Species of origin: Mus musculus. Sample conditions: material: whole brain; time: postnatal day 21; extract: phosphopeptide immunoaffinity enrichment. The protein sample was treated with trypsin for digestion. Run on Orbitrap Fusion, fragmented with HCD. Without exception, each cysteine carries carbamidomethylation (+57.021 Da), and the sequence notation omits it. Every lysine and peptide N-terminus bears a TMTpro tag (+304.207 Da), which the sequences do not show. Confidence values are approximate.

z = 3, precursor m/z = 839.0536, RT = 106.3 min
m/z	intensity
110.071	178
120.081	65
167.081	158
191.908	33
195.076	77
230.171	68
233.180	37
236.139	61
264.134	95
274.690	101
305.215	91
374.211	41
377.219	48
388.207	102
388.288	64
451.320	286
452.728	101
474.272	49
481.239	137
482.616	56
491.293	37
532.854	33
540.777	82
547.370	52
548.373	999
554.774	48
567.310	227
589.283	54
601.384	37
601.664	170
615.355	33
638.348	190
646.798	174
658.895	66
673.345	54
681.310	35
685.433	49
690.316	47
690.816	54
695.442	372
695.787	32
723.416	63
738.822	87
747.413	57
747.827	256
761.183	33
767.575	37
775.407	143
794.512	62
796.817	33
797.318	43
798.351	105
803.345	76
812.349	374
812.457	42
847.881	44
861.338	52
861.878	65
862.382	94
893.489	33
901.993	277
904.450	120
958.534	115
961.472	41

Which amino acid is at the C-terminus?
That is lysine (K).

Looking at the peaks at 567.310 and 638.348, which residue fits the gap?
The gap amounts to 71.038; the matching residue is alanine (A) at residue mass 71.037.

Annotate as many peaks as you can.
y2 = 548.373; b12-H3PO4++ = 812.349; y3 = 695.442; y1 = 451.320; b11-H3PO4++ = 747.827; b2 = 567.310; b3 = 638.348; Imm-H = 110.071; b9-H3PO4++ = 646.798; b4 = 775.407; b6++ = 481.239; b5 = 904.450; b4++ = 388.207; y2++ = 274.690; b5++ = 452.728; y12-NH3++ = 862.382; cleaved tag = 305.215; Imm-F = 120.081; b13-H3PO4++ = 861.878; y4 = 794.512; a4 = 747.413; b10-H3PO4++ 13C = 690.816; b8-H3PO4++ = 589.283; b12++ = 861.338; b7++ = 554.774; b10-H3PO4++ = 690.316; b11++ 13C = 797.318; b6 = 961.472; b11++ = 796.817; b9++ = 695.787

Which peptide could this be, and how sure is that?
1. FDAHEGFS(ph)DSDEVFPK (very high)

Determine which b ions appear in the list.
b2, b3, b4, b5, b6, b7, b9, b11 and b12.

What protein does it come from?
Membrane-associated phosphatidylinositol transfer protein 1 (Pitpnm1, O35954), residues 351 to 366.

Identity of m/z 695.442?
For m/z 695.442, the assignment is y3: the last 3 residues (FPK), charge 1+.